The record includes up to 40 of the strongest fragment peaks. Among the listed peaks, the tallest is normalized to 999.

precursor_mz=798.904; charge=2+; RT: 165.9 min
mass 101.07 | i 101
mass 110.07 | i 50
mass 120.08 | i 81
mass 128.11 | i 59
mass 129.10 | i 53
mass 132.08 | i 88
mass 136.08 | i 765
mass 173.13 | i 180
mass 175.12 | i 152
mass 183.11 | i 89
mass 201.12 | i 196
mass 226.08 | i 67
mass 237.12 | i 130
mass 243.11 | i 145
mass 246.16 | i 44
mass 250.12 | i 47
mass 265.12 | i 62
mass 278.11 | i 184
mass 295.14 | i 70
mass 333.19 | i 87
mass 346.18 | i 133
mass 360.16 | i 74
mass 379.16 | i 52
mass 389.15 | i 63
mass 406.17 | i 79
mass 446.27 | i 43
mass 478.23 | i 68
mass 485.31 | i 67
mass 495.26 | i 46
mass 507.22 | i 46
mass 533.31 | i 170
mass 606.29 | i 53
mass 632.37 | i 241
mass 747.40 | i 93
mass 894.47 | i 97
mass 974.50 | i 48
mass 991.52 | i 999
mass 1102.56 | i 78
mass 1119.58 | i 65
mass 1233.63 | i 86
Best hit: VTYNQPFDVSLSAR [99%]
Modifications: none | Formula: C71H109N19O23 | Calculated monoisotopic mass: 1595.7944 Da | Bond coverage: 12 of 13 | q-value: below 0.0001 | From protein: AsmA family protein (L490_0695, A0ABR4RJI0) | Location: 207-220 | Taxon: Bordetella bronchiseptica | Residues the ladder does not order: V1-T2
Explained peaks: {"immonium Q": 101.07, "immonium F": 120.08, "immonium Y": 136.08, "a2+": 173.13, "y1+": 175.12, "b2-H2O+": 183.11, "b2+": 201.12, "TY-CO internal": 237.12, "NQ internal": 243.11, "y2+": 246.16, "YN-CO internal": 250.12, "TY internal": 265.12, "YN internal": 278.11, "y3+": 333.19, "b3-H2O+": 346.18, "PFD internal": 360.16, "TYN internal": 379.16, "YNQ internal": 406.17, "y4+": 446.27, "b4+": 478.23, "TYNQ internal": 507.22, "y5+": 533.31, "b5+": 606.29, "y6+": 632.37, "y7+": 747.40, "y8+": 894.47, "y9-NH3+": 974.50, "y9+": 991.52, "y10-NH3+": 1102.56, "y10+": 1119.58, "y11+": 1233.63}

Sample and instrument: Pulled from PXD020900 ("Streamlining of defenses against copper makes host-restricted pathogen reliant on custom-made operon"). Origin (species): Bordetella bronchiseptica. French press lysis; ultracentrifugation into soluble and insoluble fractions; short SDS-PAGE stacking, one gel slice per sample, in-gel trypsin digestion; nanoLC C18 500 mm, 170 min gradient; Q Exactive HCD top-15 DDA. Sample conditions: material: cells; medium: Stainer-Scholte medium. Protease for the digest: trypsin. Note that the instrument was Q Exactive.